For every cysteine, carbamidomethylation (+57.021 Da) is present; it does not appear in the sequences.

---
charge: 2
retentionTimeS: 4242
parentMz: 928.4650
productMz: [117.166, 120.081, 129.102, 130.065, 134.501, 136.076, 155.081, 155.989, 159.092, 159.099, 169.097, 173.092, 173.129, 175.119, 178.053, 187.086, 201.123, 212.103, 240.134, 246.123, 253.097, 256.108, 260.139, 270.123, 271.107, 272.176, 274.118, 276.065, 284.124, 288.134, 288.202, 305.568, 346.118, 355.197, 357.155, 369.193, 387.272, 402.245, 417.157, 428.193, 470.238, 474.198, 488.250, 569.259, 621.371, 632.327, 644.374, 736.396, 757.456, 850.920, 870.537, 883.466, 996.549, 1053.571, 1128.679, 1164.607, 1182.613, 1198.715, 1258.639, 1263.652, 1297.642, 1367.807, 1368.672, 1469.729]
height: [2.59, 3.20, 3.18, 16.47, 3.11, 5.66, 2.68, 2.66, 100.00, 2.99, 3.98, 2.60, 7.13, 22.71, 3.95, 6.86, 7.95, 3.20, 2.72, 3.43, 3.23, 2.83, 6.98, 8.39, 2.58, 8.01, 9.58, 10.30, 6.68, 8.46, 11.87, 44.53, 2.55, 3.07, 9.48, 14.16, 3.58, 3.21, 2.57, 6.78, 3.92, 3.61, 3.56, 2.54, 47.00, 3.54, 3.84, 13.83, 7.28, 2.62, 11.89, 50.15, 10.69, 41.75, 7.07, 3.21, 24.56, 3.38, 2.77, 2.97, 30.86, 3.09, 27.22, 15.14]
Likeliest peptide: LSWTADEGIFDSFVIR
Confidence: 0.99
Elemental formula: C86H126N20O26
Calculated monoisotopic mass: 1854.9152 Da
Error: +0.1 ppm
Backbone bonds with an ion: 13 of 15
Protein: Tenascin (Tnc, Q80YX1)
Taxon: Mus musculus
Residues whose order the peaks leave open: L1-S2, S12-F13
Annotation: imm(F) = 120.08, internal TA-H2O = 155.08, imm(W) = 159.09, internal TA = 173.09, a2 = 173.13, y1 = 175.12, b2 = 201.12, internal SW-CO = 246.12, internal SW-H2O = 256.11, internal WT-CO = 260.14, internal WT-H2O = 270.12, internal SW = 274.12, internal WT = 288.13, y2 = 288.20, b3-H2O = 369.19, y3 = 387.27, b4-H2O = 470.24, internal WTAD = 474.20, b4 = 488.25, y5 = 621.37, y6 = 736.40, y7 = 883.47, y8 = 996.55, y9 = 1053.57, y10-H2O = 1164.61, y10 = 1182.61, y11 = 1297.64, y12 = 1368.67, y13 = 1469.73

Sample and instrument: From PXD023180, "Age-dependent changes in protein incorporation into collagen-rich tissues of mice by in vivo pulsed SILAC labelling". The sample was prepared from Mus musculus. The sample: treatment: pulsed SILAC heavy lysine diet. For digestion, trypsin was used. How were the ions fragmented? By HCD.